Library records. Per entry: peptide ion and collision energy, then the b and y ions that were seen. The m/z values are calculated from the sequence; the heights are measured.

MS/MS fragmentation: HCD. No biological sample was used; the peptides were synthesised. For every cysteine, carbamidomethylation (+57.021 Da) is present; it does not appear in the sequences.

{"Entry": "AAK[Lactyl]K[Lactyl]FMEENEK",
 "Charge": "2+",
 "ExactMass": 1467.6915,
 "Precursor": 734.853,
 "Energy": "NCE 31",
 "mz": [143.081, 147.113, 276.155, 343.198, 390.166, 390.198, 519.241, 543.314, 648.284, 663.816, 690.382, 699.334, 779.324, 821.423, 926.392, 950.465, 1079.508, 1126.509, 1326.625, 1397.662],
 "intensity": [24, 45, 20, 96, 10, 30, 34, 15, 43, 24, 15, 1, 45, 2, 100, 2, 4, 68, 7, 1],
 "assignment": ["b2", "y1", "y2", "b3", "y6(2+)", "y3", "y4", "b4", "y5", "y9(2+)", "b5", "y10(2+)", "y6", "b6", "y7", "b7", "b8", "y8", "y9", "y10"]}

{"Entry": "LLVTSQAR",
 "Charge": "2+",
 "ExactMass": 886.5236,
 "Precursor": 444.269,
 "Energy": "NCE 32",
 "mz": [175.119, 227.175, 246.156, 281.651, 326.244, 331.185, 374.215, 427.292, 461.247, 562.294, 642.382, 661.363, 774.447],
 "intensity": [8, 56, 2, 1, 3, 2, 3, 2, 17, 63, 1, 100, 16],
 "assignment": ["y1", "b2", "y2", "y5(2+)", "b3", "y6(2+)", "y3", "b4", "y4", "y5", "b6", "y6", "y7"]}

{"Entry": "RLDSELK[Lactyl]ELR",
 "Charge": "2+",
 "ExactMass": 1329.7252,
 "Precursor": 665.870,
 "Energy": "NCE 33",
 "mz": [175.119, 270.192, 288.203, 301.151, 385.219, 457.751, 601.294, 714.378, 730.446, 914.494, 946.520, 1043.537, 1061.547, 1156.621, 1174.631],
 "intensity": [99, 13, 100, 22, 71, 12, 14, 12, 11, 22, 66, 94, 18, 9, 16],
 "assignment": ["y1", "b2", "y2", "b5(2+)", "b3", "b7(2+)", "b5", "b6", "y5", "b7", "y7", "b8", "y8", "b9", "y9"]}

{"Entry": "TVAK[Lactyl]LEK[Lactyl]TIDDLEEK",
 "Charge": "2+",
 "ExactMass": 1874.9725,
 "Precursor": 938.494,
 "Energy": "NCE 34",
 "mz": [147.113, 201.123, 272.160, 276.155, 405.198, 472.277, 518.282, 585.361, 633.309, 714.403, 748.336, 802.917, 861.420, 962.468, 1162.584, 1291.626, 1404.710, 1604.827, 1675.864],
 "intensity": [100, 85, 80, 25, 19, 36, 34, 5, 40, 9, 49, 61, 30, 84, 57, 71, 83, 24, 18],
 "assignment": ["y1", "b2", "b3", "y2", "y3", "b4", "y4", "b5", "y5", "b6", "y6", "y12(2+)", "y7", "y8", "y9", "y10", "y11", "y12", "y13"]}

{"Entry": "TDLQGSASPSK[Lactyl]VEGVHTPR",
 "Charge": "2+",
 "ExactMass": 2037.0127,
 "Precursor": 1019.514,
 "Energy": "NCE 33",
 "mz": [175.119, 217.082, 272.172, 330.166, 373.219, 510.278, 666.368, 795.411, 894.479, 1278.680, 1365.712],
 "intensity": [38, 46, 84, 31, 31, 33, 42, 47, 26, 100, 40],
 "assignment": ["y1", "b2", "y2", "b3", "y3", "y4", "y6", "y7", "y8", "y11", "y12"]}

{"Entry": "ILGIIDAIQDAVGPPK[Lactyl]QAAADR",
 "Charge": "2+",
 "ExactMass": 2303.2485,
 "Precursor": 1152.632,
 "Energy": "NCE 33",
 "mz": [175.119, 227.175, 284.197, 290.146, 361.183, 397.281, 432.220, 503.257, 625.392, 631.316, 696.429, 928.485, 1025.537, 1052.599, 1082.559, 1181.627, 1252.664, 1367.691, 1495.750, 1608.834, 1679.871, 1794.898, 1907.982],
 "intensity": [21, 17, 38, 4, 4, 15, 8, 7, 3, 6, 15, 7, 57, 4, 100, 28, 36, 19, 27, 13, 5, 11, 4],
 "assignment": ["y1", "b2", "b3", "y2", "y3", "b4", "y4", "y5", "b6", "y6", "b7", "y8", "y9", "b10", "y10", "y11", "y12", "y13", "y14", "y15", "y16", "y17", "y18"]}

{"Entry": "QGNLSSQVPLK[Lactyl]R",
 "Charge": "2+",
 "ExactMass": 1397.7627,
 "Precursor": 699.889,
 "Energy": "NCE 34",
 "mz": [175.119, 186.087, 300.130, 375.235, 413.214, 488.319, 585.372, 587.278, 684.440, 715.337, 812.499, 899.531, 986.563, 1099.647, 1213.690, 1270.711],
 "intensity": [36, 15, 23, 5, 4, 3, 100, 3, 21, 3, 18, 48, 72, 16, 11, 6],
 "assignment": ["y1", "b2", "b3", "y2", "b4", "y3", "y4", "b6", "y5", "b7", "y6", "y7", "y8", "y9", "y10", "y11"]}

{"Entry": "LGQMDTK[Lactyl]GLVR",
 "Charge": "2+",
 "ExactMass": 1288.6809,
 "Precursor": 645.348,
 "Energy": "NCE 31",
 "mz": [171.113, 175.119, 274.187, 299.171, 373.232, 387.271, 444.293, 452.216, 588.806, 644.409, 745.457, 860.484, 991.524, 1176.604],
 "intensity": [56, 100, 7, 47, 7, 8, 24, 1, 1, 14, 25, 33, 29, 2],
 "assignment": ["b2", "y1", "y2", "b3", "y6(2+)", "y3", "y4", "b8(2+)", "y10(2+)", "y5", "y6", "y7", "y8", "y10"]}

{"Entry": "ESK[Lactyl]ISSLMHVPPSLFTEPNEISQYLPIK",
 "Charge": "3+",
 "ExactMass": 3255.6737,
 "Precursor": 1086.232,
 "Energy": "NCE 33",
 "mz": [147.113, 260.197, 357.250, 417.198, 470.334, 530.282, 633.397, 641.329, 651.359, 761.456, 817.430, 848.488, 863.448, 948.471, 961.572, 1037.049, 1085.530, 1090.614, 1148.562, 1184.598, 1204.657, 1281.651, 1301.710, 1430.753, 1531.800, 1578.820, 1678.869],
 "intensity": [20, 7, 100, 48, 25, 7, 12, 4, 14, 8, 5, 37, 2, 5, 20, 17, 33, 13, 4, 51, 13, 5, 97, 14, 10, 4, 5],
 "assignment": ["y1", "y2", "y3", "b3", "y4", "b4", "y5", "b11(2+)", "y11(2+)", "y6", "b7", "y7", "b15(2+)", "b8", "y8", "y18(2+)", "b9", "y9", "b20(2+)", "b10", "y10", "b11", "y11", "y12", "y13", "b14", "y14"]}

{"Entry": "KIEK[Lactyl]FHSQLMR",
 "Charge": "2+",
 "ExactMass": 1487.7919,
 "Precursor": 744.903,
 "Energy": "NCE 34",
 "mz": [175.119, 242.186, 306.159, 371.229, 419.243, 459.734, 547.302, 559.792, 571.345, 624.314, 634.334, 680.856, 718.413, 771.393, 855.472, 918.461, 1070.563, 1118.578, 1183.647, 1247.620, 1314.688, 1360.704],
 "intensity": [37, 7, 11, 14, 8, 5, 16, 10, 8, 45, 52, 21, 6, 85, 11, 91, 5, 55, 7, 100, 5, 29],
 "assignment": ["y1", "b2", "y2", "b3", "y3", "y7(2+)", "y4", "y8(2+)", "b4", "y9(2+)", "y5", "y10(2+)", "b5", "y6", "b6", "y7", "b8", "y8", "b9", "y9", "b10", "y10"]}